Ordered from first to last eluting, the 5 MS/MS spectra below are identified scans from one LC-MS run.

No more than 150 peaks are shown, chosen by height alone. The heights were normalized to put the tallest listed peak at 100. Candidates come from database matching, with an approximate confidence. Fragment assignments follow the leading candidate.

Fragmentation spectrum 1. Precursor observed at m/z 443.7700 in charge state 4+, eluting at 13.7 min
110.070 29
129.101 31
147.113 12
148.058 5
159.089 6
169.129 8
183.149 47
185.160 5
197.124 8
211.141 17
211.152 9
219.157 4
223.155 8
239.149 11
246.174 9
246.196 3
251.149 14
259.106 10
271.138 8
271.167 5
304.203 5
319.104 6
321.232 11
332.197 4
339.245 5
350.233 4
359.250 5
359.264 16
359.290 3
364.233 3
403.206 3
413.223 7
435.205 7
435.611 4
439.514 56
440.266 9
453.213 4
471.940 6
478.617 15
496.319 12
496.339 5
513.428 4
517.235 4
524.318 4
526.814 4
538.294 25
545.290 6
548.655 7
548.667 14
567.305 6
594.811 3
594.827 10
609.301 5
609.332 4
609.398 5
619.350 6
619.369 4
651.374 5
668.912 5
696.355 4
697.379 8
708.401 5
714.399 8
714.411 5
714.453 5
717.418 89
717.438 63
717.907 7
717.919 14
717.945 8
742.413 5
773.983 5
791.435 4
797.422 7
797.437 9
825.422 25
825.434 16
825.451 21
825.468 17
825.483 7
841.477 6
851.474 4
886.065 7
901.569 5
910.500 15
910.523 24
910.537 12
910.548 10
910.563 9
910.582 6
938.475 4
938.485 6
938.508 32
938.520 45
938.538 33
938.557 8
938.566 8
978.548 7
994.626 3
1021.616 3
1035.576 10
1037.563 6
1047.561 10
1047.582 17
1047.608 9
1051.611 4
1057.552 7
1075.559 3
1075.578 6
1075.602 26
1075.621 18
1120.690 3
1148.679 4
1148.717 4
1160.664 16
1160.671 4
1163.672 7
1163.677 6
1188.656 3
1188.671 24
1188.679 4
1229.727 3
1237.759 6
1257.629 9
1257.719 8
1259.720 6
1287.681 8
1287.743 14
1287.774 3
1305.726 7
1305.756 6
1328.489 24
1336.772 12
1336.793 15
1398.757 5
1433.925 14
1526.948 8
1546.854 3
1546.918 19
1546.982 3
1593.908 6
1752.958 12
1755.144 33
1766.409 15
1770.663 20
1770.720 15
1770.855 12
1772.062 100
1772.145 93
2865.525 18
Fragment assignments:
110.070  imm H
129.101  y(1)-18
147.113  y(1)
159.089  imm W
246.174  y(2)
321.232  b(3)-18
332.197  y(8)(3+)
339.245  b(3)
359.264  y(3)
364.233  IHL internal
439.514  precursor-17(4+)
440.266  PVSR internal
471.940  b(12)(3+)
478.617  y(12)(3+)
496.319  y(4)
548.667  y(14)(3+)
609.398  y(5)
619.350  y(10)(2+)
668.912  y(11)(2+)
697.379  PVSRWA internal
708.401  y(12)-18(2+)
717.418  y(12)(2+)
717.919  y(12)(2+)+i
773.983  y(13)(2+)
1035.576  b(9)
1163.672  b(10)
1237.759  y(10)
1259.720  b(11)-17
1336.793  y(11)
1526.948  b(13)
1546.918  y(13)
1772.062  precursor
Ranked matches:
1. KPLPVSRWAQIHLVK (almost certain, 99%)

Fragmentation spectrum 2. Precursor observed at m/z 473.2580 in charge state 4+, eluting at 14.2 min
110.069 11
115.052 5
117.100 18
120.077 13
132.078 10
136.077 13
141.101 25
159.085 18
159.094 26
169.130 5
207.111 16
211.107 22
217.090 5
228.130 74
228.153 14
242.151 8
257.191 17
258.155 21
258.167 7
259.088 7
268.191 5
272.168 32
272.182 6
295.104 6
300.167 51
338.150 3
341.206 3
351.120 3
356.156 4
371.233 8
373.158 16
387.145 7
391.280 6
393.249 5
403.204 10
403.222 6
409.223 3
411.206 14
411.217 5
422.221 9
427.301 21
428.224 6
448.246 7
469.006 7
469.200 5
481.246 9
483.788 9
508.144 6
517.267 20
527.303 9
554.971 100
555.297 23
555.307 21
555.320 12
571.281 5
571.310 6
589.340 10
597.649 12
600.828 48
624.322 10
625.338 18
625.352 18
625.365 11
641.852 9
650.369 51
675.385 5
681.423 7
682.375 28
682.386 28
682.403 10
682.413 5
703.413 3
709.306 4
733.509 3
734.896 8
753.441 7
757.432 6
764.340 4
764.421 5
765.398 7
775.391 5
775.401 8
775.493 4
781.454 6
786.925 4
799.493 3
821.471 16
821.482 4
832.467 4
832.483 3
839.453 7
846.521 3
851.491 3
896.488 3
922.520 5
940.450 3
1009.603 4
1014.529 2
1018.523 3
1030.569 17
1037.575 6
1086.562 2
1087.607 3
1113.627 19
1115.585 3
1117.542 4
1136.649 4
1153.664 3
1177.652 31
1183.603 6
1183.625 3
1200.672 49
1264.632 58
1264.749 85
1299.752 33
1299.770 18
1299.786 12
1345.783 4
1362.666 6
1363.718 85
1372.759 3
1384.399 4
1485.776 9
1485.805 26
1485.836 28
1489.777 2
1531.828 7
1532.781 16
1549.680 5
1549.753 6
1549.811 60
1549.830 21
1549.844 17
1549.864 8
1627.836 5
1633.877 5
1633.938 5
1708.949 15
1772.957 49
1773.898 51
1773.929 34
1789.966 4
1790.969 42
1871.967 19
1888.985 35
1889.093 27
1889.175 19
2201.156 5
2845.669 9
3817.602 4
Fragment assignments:
159.094  imm W
211.107  b(2)-17
228.130  b(2)
341.206  b(3)
409.223  y(7)(2+)
422.221  y(11)(3+)
428.224  y(4)-17
469.006  precursor-17(4+)
517.267  y(13)(3+)
527.303  b(4)
554.971  y(14)(3+)
555.297  y(14)(3+)+i
555.307  y(14)(3+)+i
589.340  y(10)(2+)
597.649  y(15)(3+)
624.322  y(11)-17(2+)
625.338  y(6)-64
650.369  y(12)-64(2+)
682.375  y(12)(2+)
753.441  y(7)-64
775.401  y(13)(2+)
1030.569  y(9)
1113.627  y(10)-64
1177.652  y(10)
1200.672  y(11)-64
1264.632  y(11)
1363.718  y(12)
1485.805  y(13)-64
1531.828  y(13)-18
1532.781  y(13)-17
1549.811  y(13)
1772.957  y(15)-18
1773.929  y(15)-17
1790.969  y(15)
Ranked matches:
1. VQLWVSFGRKPM(ox)RAAQ (highly likely, 90%)

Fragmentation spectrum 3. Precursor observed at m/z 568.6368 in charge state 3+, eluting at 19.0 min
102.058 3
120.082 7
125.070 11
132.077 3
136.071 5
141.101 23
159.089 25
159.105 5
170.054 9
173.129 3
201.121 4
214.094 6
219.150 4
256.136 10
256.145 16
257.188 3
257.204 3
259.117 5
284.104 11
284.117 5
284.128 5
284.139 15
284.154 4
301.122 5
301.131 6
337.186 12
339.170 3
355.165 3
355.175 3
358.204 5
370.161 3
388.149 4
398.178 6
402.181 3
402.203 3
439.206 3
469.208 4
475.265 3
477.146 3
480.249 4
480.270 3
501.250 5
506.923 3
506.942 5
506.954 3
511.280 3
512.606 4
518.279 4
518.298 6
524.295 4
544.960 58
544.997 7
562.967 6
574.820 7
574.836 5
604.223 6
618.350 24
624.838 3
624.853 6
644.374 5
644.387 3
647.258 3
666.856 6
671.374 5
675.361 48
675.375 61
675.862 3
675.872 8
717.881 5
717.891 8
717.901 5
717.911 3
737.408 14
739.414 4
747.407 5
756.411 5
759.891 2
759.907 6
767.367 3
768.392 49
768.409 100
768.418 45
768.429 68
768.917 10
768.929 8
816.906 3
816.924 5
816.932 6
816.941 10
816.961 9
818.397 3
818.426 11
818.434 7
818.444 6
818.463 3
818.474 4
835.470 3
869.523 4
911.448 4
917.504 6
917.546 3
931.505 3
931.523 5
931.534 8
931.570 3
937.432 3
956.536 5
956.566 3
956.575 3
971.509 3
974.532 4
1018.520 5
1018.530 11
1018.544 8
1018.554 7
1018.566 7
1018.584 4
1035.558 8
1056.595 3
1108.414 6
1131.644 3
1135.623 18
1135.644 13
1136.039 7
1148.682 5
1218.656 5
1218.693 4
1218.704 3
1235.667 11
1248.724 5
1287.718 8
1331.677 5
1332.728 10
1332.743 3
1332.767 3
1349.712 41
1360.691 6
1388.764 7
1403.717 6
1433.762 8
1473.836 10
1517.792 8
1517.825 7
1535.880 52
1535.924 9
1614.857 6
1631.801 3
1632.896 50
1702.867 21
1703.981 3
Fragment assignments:
102.058  y(1)-18
120.082  imm F
141.101  a(2)
159.089  imm W
355.175  b(3)
398.178  PWN internal
469.208  b(4)
480.249  y(4)
512.606  y(13)(3+)
518.279  y(9)(2+)
544.960  y(14)(3+)
562.967  precursor-17(3+)
574.836  y(10)(2+)
618.350  y(11)(2+)
666.856  y(12)-17(2+)
675.361  y(12)(2+)
675.862  y(12)(2+)+i
675.872  y(12)(2+)+i
747.407  y(6)-17
759.907  y(13)-17(2+)
768.409  y(13)(2+)
768.917  y(13)(2+)+i
816.932  y(14)(2+)
818.426  y(7)-17
835.470  y(7)
931.523  y(8)-17
1018.544  y(9)-17
1035.558  y(9)
1131.644  y(10)-17
1148.682  y(10)
1218.656  y(11)-17
1235.667  y(11)
1331.677  y(12)-18
1332.728  y(12)-17
1349.712  y(12)
1517.792  y(13)-18
1614.857  y(14)-18
1632.896  y(14)
Ranked matches:
1. APWNSLSLAQRRGFT (almost certain, 99%)

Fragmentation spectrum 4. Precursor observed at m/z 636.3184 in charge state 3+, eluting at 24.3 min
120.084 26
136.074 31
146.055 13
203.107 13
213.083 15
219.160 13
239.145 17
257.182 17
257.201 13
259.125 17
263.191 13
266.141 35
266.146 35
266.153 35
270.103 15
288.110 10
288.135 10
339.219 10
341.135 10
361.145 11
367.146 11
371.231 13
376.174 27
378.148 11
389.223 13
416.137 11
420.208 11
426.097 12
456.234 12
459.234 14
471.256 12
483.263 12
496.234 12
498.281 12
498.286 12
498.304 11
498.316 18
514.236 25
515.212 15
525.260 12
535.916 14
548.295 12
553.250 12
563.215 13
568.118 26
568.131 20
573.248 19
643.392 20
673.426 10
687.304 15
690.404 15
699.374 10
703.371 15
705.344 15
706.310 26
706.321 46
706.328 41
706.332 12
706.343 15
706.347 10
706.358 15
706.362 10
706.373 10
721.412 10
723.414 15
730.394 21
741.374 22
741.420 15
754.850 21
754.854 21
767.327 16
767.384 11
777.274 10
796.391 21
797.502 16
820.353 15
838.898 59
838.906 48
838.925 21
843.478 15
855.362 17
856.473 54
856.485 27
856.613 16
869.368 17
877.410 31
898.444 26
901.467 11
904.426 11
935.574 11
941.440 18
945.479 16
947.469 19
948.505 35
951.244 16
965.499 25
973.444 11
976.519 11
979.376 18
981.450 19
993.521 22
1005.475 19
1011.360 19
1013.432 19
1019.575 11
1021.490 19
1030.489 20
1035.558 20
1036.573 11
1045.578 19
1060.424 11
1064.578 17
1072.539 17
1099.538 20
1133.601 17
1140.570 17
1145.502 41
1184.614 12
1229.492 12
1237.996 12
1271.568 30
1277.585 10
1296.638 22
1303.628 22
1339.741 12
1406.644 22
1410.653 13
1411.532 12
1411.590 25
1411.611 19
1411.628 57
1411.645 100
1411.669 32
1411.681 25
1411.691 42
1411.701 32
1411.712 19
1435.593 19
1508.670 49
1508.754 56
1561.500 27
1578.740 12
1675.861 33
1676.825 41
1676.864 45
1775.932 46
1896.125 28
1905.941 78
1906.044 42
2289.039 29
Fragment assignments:
120.084  imm F
498.316  b(4)
705.344  y(13)(2+)
706.328  b(12)(2+)
754.850  b(13)(2+)
838.898  b(15)(2+)
856.473  b(7)
976.519  b(8)-17
993.521  b(8)
1036.573  a(9)
1064.578  b(9)
1296.638  b(11)
1411.645  b(12)
1508.670  b(13)
1676.825  b(15)
1775.932  b(16)
Ranked matches:
1. DRIIFPNHACEDPPAVL (almost certain, 99%)

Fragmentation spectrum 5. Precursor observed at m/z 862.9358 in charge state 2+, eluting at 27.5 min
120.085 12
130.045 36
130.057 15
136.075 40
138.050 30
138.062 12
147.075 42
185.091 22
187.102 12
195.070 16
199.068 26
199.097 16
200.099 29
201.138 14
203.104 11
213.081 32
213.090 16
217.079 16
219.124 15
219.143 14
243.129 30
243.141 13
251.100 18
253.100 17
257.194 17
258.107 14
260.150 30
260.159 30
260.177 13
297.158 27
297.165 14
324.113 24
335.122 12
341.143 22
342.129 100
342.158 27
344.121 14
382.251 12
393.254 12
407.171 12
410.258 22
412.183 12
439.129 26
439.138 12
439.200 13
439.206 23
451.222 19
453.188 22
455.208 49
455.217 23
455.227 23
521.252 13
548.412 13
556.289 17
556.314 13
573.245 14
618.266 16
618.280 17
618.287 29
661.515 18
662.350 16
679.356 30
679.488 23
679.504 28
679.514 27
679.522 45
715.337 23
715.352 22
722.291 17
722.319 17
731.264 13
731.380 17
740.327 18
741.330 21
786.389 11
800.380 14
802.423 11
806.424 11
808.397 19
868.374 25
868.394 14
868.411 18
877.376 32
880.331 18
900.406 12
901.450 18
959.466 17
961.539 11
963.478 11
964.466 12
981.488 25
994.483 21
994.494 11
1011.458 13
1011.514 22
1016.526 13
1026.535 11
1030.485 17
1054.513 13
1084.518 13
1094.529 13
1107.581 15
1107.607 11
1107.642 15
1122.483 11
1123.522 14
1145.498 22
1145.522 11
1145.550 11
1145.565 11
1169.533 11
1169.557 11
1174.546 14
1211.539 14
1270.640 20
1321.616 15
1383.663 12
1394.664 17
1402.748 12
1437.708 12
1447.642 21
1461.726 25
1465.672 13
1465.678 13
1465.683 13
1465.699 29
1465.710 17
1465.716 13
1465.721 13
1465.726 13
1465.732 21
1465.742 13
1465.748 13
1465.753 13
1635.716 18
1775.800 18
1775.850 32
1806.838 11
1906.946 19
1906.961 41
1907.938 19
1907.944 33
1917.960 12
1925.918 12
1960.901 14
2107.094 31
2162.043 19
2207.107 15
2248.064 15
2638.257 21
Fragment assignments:
130.045  y(1)-17
136.075  imm Y
147.075  y(1)
185.091  a(2)
195.070  b(2)-18
200.099  AGA internal
213.090  b(2)
243.129  y(2)-17
260.159  y(2)
297.158  PAGA internal
324.113  b(3)-18
341.143  DPAG internal
342.129  b(3)
439.200  SVHD internal
455.217  b(4)
556.314  y(6)
618.280  b(5)
731.380  b(6)
800.380  b(7)-18
808.397  y(8)
994.483  y(10)
1026.535  a(9)
1054.513  b(9)
1107.581  y(11)
1169.557  b(10)
1270.640  y(12)
1394.664  b(13)
1437.708  a(14)
1465.699  b(14)
Ranked matches:
1. DPELYLSVHDPAGALQ (almost certain, 99%)

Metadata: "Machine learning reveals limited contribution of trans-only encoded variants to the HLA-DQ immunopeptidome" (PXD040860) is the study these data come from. In terms of species, the sample is from Homo sapiens. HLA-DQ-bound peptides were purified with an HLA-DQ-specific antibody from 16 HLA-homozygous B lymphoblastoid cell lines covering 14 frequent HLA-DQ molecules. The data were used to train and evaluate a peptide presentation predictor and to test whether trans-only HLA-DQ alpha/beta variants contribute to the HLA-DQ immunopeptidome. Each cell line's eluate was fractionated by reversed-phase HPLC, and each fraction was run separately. Recorded for this sample: run type: fraction series; strain: IHW09060; material: HLA-homozygous B lymphoblastoid cells; medium: RPMI with 15% fetal bovine serum and sodium pyruvate; extract: HLA-DQ-bound peptides (SPVL3 antibody affinity eluate); fraction: RP-HPLC fraction 22. The workflow contained no protease digestion step. Measurements were performed with TripleTOF 5600 as the instrument.